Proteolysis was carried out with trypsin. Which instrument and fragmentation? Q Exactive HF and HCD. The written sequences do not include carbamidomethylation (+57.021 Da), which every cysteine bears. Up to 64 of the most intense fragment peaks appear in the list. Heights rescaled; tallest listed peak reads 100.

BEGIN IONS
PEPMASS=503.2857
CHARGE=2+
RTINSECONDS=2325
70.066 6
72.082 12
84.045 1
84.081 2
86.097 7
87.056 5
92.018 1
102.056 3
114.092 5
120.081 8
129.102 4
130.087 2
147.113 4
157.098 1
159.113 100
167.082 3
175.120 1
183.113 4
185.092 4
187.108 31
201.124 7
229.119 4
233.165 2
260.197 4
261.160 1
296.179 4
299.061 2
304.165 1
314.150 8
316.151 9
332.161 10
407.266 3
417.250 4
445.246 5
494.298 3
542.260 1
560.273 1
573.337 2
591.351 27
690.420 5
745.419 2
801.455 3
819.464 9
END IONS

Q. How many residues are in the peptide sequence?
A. Peptide length = 9 residues.

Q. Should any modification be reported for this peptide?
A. Nope.

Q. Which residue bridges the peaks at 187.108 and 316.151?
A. The match is glutamate (E): gap 129.043, residue mass 129.043.

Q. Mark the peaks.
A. [(147.113, "y1"), (260.197, "y2"), (407.266, "y3"), (494.298, "y4"), (591.351, "y5"), (296.179, "y5++"), (690.420, "y6"), (819.464, "y7"), (187.108, "b2"), (316.151, "b3"), (129.102, "y1-H2O"), (130.087, "y1-NH3"), (573.337, "y5-H2O"), (801.455, "y7-H2O"), (159.113, "a2"), (157.098, "internal PS-CO"), (167.082, "internal PS-H2O"), (185.092, "internal PS"), (201.124, "internal VE-CO"), (229.119, "internal VE"), (233.165, "internal FL-CO"), (261.160, "internal FL"), (314.150, "internal PSF-H2O"), (332.161, "internal PSF"), (445.246, "internal PSFL"), (70.066, "immonium P"), (72.082, "immonium V"), (84.045, "immonium E-H2O"), (84.081, "immonium K-NH3"), (86.097, "immonium L/I"), (102.056, "immonium E"), (120.081, "immonium F")]

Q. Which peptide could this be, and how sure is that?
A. SVEVPSFLK 0.99